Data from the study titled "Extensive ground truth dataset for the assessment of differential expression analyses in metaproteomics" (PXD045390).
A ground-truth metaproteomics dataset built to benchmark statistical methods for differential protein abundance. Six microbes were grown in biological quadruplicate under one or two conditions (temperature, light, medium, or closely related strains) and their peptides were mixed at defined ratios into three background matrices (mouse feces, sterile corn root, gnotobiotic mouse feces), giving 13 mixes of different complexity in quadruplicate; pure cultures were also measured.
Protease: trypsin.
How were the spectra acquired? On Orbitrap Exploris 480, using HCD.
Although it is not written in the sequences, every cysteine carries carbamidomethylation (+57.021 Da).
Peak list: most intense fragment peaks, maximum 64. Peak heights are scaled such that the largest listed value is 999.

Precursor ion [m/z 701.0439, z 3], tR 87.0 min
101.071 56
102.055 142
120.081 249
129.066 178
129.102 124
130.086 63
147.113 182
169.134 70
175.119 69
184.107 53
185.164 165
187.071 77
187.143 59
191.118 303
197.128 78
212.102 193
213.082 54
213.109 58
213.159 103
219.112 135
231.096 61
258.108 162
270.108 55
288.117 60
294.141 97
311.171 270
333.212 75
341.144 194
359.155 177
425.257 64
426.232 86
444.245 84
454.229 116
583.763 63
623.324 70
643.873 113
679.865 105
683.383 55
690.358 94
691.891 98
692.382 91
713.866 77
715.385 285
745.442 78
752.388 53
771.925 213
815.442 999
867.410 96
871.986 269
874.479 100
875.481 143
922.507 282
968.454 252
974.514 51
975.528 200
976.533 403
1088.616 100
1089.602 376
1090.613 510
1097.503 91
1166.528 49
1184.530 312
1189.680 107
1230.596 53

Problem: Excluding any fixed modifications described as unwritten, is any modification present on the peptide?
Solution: No, none to report.

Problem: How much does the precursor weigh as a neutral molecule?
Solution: 2100.110 Da [(m/z − 1.00728) × 3].

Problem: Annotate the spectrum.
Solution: 147.113: y1+ +K, 333.212: y3+ +SV, 623.324: y12++, 679.865: y13++ +L, 715.385: y14++ +A, 771.925: y15++ +L, 815.442: y16++ +S, 871.986: y17++ +I, 922.507: y18++ +T, 129.066: b2+ +AG, 258.108: b3+ +E, 359.155: b4+ +T, 129.102: y1-H2O+, 130.086: y1-NH3+, 341.144: b4-H2O+, 454.229: b5-H2O+, 101.071: a2+, 270.108: GET-H2O internal, 288.117: GET internal, 102.055: imm E

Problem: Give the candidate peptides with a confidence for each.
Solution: AGETISLALRPEAGSLSDSVK
Confidence: 99%
Other contenders: n/a
Probable co-eluting peptide: AFSETDFTEDLK, charge 2, m/z 701.82; its peaks: 219.112: b2+, 867.410: y7+, 968.454: y8+, 1097.503: y9+, 1184.530: y10+